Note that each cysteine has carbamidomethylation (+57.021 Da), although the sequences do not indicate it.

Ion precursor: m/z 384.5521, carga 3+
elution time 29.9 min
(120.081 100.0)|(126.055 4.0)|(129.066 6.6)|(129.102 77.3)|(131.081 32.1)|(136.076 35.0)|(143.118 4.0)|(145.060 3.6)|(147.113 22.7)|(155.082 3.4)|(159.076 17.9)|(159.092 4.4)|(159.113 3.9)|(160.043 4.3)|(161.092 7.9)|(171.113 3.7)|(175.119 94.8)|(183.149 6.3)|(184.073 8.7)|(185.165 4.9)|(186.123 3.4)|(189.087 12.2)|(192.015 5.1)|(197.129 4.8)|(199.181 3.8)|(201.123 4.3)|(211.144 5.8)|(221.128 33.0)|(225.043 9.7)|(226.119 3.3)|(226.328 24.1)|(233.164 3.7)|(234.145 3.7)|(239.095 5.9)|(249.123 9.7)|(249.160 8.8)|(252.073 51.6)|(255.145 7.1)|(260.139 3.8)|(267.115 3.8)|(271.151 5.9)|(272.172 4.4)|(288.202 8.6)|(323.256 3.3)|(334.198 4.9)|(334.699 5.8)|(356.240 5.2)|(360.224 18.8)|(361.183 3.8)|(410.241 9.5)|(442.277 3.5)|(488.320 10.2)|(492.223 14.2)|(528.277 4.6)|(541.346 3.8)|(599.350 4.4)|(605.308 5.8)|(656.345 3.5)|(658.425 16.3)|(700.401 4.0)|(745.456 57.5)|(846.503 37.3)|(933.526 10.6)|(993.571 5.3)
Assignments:
- 147.113: y1
- 360.224: y4
- 488.320: y5
- 658.425: y7
- 745.456: y8
- 846.503: y9
- 993.571: y10
- 159.076: b2
- 129.102: y1-H2O
- 131.081: a2
- 120.081: immonium F
Sequences that fit:
#1 GTFTSGLKGGVK, 0.99
Elemental formula: C51H86N14O16; Precursor error: -0.1 ppm; Matched intensity: 44%; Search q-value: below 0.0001; Measured neutral mass: 1150.634 Da

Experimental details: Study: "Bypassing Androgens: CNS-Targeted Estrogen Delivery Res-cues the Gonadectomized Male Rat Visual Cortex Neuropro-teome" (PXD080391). The sample comes from Rattus norvegicus. Recorded for this sample: strain: Brown Norway; material: visual cortex; treatment: orchiectomy. Cleavage enzyme: trypsin. The instrument in this experiment was Orbitrap Exploris 480.